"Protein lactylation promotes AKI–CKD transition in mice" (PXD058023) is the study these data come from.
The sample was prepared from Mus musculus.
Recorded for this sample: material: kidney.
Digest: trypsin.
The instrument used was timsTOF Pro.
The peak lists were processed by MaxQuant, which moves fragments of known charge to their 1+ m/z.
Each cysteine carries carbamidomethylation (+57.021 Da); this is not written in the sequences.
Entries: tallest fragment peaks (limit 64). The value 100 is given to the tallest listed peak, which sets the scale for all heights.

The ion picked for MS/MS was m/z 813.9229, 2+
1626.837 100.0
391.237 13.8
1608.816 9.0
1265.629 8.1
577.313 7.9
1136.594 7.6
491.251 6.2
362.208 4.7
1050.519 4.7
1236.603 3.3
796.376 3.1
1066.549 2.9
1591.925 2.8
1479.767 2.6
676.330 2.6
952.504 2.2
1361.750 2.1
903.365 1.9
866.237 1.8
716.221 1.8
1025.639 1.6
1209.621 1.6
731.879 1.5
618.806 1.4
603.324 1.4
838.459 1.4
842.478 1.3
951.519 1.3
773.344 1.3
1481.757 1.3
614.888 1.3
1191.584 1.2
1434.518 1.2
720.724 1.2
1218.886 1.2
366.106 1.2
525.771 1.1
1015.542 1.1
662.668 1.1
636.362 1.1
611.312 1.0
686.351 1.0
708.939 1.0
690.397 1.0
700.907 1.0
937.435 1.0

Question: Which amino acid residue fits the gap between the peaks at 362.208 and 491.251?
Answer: A difference of 129.043 is observed; it matches glutamate (E), residue mass 129.043.

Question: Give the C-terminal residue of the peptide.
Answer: Residue: lysine (K).

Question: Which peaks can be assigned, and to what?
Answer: {"b2": 362.208, "y3": 391.237, "b3": 491.251, "b8^2+": 525.771, "y4": 577.313, "b9^2+": 618.806, "b5": 676.330, "y5": 690.397, "y11-17^2+": 731.879, "b6-17": 773.344, "b7": 937.435, "y7": 951.519, "b8": 1050.519, "y9": 1136.594, "b9": 1236.603, "y10": 1265.629, "y11": 1479.767, "precursor": 1626.837}

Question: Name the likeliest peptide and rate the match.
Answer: FK(+86.04)EANNFLWPFK [90%]